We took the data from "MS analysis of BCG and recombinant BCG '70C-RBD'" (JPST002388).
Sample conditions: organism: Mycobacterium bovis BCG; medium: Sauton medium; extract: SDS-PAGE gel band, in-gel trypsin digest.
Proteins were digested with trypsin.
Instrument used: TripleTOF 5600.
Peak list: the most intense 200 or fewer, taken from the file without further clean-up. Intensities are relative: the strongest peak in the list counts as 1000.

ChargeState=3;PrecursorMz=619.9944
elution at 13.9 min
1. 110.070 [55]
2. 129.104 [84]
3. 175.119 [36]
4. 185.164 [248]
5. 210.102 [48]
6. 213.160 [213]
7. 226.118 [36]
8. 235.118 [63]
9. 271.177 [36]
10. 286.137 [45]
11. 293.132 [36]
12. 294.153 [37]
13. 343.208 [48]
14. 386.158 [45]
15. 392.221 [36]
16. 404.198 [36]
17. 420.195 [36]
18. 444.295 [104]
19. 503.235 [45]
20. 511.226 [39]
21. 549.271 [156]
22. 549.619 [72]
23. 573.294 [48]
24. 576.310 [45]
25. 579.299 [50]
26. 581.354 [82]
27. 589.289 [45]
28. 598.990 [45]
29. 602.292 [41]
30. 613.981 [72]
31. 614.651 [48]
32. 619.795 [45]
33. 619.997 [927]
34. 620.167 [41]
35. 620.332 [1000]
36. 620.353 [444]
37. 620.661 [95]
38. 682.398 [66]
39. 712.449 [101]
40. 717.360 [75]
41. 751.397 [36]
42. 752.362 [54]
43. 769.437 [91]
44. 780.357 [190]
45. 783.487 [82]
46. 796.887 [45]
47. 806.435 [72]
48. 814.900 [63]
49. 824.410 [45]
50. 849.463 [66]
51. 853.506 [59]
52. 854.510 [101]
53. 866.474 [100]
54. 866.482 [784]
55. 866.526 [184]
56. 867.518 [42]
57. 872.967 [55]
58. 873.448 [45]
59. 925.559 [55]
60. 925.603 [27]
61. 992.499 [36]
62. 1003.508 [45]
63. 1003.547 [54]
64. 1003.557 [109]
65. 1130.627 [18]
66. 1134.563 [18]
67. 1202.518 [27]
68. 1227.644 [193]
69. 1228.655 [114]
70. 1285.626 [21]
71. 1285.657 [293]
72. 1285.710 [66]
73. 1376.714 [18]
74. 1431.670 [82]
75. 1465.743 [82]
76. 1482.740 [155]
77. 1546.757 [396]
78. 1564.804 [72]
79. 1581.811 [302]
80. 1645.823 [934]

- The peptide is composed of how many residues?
  Its length is 17 residues.

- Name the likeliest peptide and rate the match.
  IVVNM[Oxidation]GPQHPSTHGVLR - 99%

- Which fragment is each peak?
  175.12	y(1) +R
444.30	y(4) +GVL
581.35	y(5) +H
682.40	y(6) +T
769.44	y(7) +S
866.48	y(8) +P
1003.55	y(9) +H
1285.66	y(12) +GPQ
1546.76	y(14) +NM[Oxidation]
1645.82	y(15) +V
213.16	b(2) +IV
992.50	b(9)
271.18	y(2)-NH3
849.46	y(8)-NH3
814.90	y(15)-NH3++
185.16	a(2)
620.00	precursor+++
226.12	internal PQ
235.12	internal HP
110.07	immonium H
620.33	precursor+++ M+1
620.66	precursor+++ M+2

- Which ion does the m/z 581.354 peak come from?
  m/z 581.354 is labelled y(5), which refers to the last 5 residues (HGVLR), charge 1+.

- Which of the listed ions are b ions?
  b2 and b9.

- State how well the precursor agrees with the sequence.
  The m/z should be 619.9966 in theory, so the error is -3.5 ppm.

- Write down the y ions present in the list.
  y1, y4, y5, y6, y7, y8, y9, y12, y14 and y15.